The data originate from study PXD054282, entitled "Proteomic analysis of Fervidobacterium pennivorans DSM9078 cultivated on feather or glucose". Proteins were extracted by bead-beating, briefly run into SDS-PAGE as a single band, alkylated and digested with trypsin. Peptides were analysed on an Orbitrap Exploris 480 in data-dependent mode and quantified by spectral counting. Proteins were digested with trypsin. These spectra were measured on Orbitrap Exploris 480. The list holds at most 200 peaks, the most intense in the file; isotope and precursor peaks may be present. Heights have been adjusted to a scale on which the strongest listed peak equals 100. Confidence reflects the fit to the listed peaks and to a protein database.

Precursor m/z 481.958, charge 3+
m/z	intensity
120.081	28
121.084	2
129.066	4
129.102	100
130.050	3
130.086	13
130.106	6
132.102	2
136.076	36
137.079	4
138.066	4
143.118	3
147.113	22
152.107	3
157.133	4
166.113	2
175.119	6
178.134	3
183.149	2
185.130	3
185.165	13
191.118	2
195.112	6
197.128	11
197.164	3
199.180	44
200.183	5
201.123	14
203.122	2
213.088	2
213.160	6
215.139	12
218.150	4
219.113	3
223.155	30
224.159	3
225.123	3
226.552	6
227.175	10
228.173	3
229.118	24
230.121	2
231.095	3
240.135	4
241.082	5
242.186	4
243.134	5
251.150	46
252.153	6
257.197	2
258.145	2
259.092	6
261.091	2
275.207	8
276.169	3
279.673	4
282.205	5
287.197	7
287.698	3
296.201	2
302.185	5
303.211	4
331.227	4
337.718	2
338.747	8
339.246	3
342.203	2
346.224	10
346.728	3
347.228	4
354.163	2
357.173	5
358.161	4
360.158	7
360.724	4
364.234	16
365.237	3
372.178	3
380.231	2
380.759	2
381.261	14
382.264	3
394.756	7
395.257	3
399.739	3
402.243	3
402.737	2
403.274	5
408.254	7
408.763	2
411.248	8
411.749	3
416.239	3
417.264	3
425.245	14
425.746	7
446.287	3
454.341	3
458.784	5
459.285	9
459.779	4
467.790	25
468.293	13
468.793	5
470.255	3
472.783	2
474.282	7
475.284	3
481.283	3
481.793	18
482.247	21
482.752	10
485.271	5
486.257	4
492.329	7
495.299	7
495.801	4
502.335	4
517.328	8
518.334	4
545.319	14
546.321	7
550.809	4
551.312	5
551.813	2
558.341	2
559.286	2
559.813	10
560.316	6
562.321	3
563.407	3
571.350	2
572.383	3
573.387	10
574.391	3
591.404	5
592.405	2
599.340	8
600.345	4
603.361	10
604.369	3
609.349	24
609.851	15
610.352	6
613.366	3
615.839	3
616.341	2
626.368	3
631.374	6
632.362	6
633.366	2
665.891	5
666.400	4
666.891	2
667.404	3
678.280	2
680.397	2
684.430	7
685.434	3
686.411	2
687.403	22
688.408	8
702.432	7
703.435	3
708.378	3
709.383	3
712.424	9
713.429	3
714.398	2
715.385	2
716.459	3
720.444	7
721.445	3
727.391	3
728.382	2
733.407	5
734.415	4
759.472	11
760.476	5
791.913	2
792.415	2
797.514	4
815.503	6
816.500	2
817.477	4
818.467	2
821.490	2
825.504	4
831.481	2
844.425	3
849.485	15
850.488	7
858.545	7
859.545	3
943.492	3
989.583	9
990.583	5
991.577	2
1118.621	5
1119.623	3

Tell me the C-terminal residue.
Lysine (K)

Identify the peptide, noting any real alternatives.
- LIVEMVKEAGVKK 99%

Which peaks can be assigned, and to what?
129.102 = y1-H2O, 199.180 = a2, 609.349 = y11 2+, 147.113 = y1, 609.851 = y11 2+ isotope, 130.086 = y1-NH3, 759.472 = y7, 227.175 = b2, 559.813 = y10 2+, 989.583 = y9, 275.207 = y2, 858.545 = y8, 495.299 = y9 2+, 631.374 = y6, 610.352 = y11 2+ 2nd isotope, 130.106 = y1-H2O isotope, 560.316 = y10 2+ isotope, 665.891 = y12 2+, 990.583 = y9 isotope, 200.183 = a2 isotope, 760.476 = y7 isotope, 551.312 = y10-H2O 2+ isotope, 1118.621 = y10, 495.801 = y9 2+ isotope, 502.335 = y5, 550.809 = y10-H2O 2+, 1119.623 = y10 isotope, 859.545 = y8 isotope, 613.366 = y6-H2O, 257.197 = y2-H2O, 551.813 = y10-H2O 2+ 2nd isotope
Apparently also in the isolation window: RFGLAYTDLEKK, charge 3, m/z 480.93; its peaks: 474.282 = b4, 545.319 = b5, 632.362 = y5, 708.378 = b6, 733.407 = y6